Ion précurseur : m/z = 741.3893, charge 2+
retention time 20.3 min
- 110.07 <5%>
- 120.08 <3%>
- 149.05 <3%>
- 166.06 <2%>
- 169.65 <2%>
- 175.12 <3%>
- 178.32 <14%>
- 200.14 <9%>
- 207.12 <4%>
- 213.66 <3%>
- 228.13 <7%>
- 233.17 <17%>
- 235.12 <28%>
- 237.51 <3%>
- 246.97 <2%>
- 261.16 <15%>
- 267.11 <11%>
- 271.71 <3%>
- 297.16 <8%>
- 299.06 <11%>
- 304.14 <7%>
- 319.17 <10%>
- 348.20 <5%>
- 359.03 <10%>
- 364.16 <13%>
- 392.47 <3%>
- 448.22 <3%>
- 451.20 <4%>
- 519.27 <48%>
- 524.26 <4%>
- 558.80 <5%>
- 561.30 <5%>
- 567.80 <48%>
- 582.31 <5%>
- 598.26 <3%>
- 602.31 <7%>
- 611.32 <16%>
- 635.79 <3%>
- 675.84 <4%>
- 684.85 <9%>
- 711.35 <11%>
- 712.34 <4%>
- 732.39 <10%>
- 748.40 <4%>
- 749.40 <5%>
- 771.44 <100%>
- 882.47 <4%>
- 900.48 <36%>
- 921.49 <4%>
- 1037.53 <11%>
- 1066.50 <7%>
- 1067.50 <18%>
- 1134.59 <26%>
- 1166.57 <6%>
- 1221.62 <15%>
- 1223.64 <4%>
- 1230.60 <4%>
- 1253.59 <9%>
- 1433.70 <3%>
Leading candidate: IFSPHEPILEGSR
Reliability: 99%
Molecular formula: C67H104N18O20; Theoretical neutral mass: 1480.7674 Da; Precursor error: -2.3 ppm; Protein: Double-stranded RNA-specific editase 1 (ADARB1, P78563); Residues the ladder does not order: P7-I8, G11-S12
Explained peaks:
110.07 immonium H
120.08 immonium F
175.12 y1
207.12 internal PH-CO
233.17 a2
235.12 internal PH
261.16 b2
267.11 internal HE
319.17 y3
348.20 b3
364.16 internal PHE
448.22 y4
451.20 internal SPHE
519.27 y9++
558.80 y10-H2O++
561.30 y5
567.80 y10++
582.31 b5
602.31 y11-H2O++
611.32 y11++
675.84 y12-H2O++
684.85 y12++
711.35 b6
732.39 p-H2O++
771.44 y7
882.47 y8-H2O
900.48 y8
921.49 b8
1037.53 y9
1134.59 y10
1221.62 y11

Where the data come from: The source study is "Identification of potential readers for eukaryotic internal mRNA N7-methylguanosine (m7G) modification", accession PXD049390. The sample is from Homo sapiens. Sample conditions: strain: HepG2; material: cell lysate; extract: biotinylated RNA probe streptavidin pull-down; fraction: gel band 03. Cleavage enzyme: trypsin. Data were collected on Orbitrap Fusion Lumos.